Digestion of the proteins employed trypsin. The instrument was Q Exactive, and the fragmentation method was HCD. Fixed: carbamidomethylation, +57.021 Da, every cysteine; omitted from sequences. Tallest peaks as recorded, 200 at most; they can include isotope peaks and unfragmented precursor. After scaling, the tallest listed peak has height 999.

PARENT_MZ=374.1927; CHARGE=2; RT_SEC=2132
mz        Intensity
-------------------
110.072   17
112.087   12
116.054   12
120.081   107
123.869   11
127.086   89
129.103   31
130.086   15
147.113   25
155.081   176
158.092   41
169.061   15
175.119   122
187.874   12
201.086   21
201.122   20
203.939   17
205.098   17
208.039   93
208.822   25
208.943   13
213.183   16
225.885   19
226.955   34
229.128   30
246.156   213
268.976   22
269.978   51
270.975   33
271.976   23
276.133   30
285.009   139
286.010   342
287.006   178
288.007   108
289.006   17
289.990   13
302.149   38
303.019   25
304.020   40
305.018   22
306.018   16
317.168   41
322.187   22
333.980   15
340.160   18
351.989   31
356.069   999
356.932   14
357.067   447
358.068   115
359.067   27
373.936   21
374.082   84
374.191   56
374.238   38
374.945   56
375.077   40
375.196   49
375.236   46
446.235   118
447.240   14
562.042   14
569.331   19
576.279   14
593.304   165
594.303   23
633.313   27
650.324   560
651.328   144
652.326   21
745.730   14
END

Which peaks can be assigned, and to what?
112.087 immonium R-NH3
120.081 immonium F
127.086 a2
155.081 b2
158.092 y1-NH3
175.119 y1
229.128 y2-NH3
246.156 y2
276.133 int(GFA)
302.149 b3
374.191 precursor^2
446.235 y4
447.240 y4 M+1
576.279 y5-NH3
593.304 y5
594.303 y5 M+1
650.324 y6
651.328 y6 M+1
652.326 y6 M+2

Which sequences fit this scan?
PGFAEAR - secure, 98%